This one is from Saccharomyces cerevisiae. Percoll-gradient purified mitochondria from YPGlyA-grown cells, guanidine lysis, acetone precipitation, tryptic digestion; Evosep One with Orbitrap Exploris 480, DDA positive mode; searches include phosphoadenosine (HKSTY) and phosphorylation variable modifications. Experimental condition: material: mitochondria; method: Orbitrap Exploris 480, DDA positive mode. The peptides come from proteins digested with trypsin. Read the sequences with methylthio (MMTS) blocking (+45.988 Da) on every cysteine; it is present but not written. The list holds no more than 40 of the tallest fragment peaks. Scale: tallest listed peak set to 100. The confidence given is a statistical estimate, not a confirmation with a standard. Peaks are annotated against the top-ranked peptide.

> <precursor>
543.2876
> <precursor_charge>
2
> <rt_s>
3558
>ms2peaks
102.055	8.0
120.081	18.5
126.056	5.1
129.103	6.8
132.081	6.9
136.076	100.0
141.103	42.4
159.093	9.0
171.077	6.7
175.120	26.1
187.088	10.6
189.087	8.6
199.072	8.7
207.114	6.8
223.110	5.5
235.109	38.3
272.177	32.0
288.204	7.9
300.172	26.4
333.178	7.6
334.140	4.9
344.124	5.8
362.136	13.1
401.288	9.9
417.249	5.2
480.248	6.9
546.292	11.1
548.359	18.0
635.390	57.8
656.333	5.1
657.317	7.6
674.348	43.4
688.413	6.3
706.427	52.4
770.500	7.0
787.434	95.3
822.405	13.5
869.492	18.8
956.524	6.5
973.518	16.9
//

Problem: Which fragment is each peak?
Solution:
* 102.055 = a1
* 120.081 = imm. F
* 136.076 = imm. Y
* 175.120 = y1
* 189.087 = a2
* 199.072 = b2-H2O
* 207.114 = internal YA-CO
* 235.109 = internal YA
* 288.204 = y2
* 362.136 = b3-H2O
* 401.288 = y3
* 548.359 = y4
* 635.390 = y5
* 688.413 = y6-H2O
* 706.427 = y6
* 869.492 = y7
* 956.524 = y8

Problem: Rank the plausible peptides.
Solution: ESYASFLLR, probability 0.99
Further peaks fit a co-eluting peptide: LWIQELER [z=2] - b2 300.172, y3 417.249, y4 546.292, y5 674.348, y6 787.434, y7 973.518